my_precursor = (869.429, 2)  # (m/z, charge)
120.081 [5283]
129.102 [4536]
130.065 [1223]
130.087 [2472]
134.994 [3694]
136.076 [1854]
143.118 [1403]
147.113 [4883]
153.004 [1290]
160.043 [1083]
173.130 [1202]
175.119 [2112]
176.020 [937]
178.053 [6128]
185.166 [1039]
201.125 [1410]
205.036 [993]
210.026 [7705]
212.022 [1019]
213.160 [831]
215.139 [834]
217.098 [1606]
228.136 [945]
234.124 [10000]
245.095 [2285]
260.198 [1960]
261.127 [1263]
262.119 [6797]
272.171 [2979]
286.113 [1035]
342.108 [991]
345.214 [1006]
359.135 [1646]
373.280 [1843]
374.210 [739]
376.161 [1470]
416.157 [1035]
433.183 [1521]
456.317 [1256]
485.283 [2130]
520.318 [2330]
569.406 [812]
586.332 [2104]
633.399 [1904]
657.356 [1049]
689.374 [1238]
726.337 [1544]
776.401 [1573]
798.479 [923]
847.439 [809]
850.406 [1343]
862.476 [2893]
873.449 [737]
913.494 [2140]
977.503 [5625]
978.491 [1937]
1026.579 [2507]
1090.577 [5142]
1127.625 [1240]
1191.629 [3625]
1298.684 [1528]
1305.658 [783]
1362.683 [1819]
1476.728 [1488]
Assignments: 147.113 (y1) | 260.198 (y2) | 373.280 (y3) | 520.318 (y4) | 633.399 (y5) | 862.476 (y7) | 977.503 (y8) | 1090.577 (y9) | 1191.629 (y10) | 1305.658 (y11) | 1362.683 (y12) | 1476.728 (y13) | 262.119 (b2) | 376.161 (b3) | 433.183 (b4) | 129.102 (y1-H2O) | 130.087 (y1-NH3) | 456.317 (y4-CH4SO) | 569.406 (y5-CH4SO) | 913.494 (y8-CH4SO) | 1026.579 (y9-CH4SO) | 1127.625 (y10-CH4SO) | 245.095 (b2-NH3) | 359.135 (b3-NH3) | 416.157 (b4-NH3) | 234.124 (a2) | 215.139 (int(TL)) | 261.127 (int(IM[+15.9949])) | 286.113 (int(NGN)) | 374.210 (int(IM[+15.9949]L)) | 120.081 (immonium F)
Peptide call: NFNGNTLDNDIM[+15.9949]LIK, 0.99
Modifications: oxidation on M12; Elemental formula: C74H120N20O26S; Share of listed intensity explained: 59%; Bond coverage: 12 of 14; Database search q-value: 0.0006; From protein: Trypsin (P00761); Residues: 83-97; Measured neutral mass: 1736.843 Da; Specificity: one end was not made by the enzyme

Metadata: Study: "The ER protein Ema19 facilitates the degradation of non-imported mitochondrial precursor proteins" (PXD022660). Species listed for the study: Chlamydomonas reinhardtii and Saccharomyces cerevisiae. The peptides come from proteins digested with trypsin. Measured on Q Exactive HF. Multiply charged fragments may be listed at their singly charged m/z, since the data were charge-deconvoluted.